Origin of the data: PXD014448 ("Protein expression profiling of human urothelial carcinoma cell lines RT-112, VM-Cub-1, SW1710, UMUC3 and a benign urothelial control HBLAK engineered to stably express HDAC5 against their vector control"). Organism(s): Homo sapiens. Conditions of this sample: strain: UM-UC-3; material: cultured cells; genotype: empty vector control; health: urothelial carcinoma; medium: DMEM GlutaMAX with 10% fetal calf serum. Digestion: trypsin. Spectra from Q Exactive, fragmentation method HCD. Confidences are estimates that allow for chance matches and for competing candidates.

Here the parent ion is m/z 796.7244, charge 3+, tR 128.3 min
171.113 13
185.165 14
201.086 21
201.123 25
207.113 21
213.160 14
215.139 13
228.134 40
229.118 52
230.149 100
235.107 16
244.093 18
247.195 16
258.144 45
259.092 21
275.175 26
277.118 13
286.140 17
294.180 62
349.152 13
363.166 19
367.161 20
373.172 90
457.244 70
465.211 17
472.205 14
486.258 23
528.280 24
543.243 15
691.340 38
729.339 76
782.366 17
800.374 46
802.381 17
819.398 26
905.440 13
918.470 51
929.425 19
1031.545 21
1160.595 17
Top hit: [Carbamidomethyl]-TVDLQDAEEAVELVQYAYFK
Confidence in the match: 0.75
Neutral mass: 2387.151 Da
Labelled peaks:
ion	m/z
internal-AV	171.113
internal-LV-CO	185.165
internal-AE	201.086
internal-DL-CO	201.123
internal-YA-CO	207.113
internal-LV	213.160
internal-VQ	228.134
internal-DL	229.118
a2	230.149
internal-YA	235.107
internal-QD	244.093
b2	258.144
internal-EE	259.092
y2	294.180
internal-QYA	363.166
b3	373.172
y3	457.244
internal-DLQD	472.205
b4	486.258
y4	528.280
y5	691.340
b6	729.339
b7-H2O	782.366
b7	800.374
y6-NH3	802.381
y6	819.398
y7	918.470
b8	929.425
y8	1031.545
y9	1160.595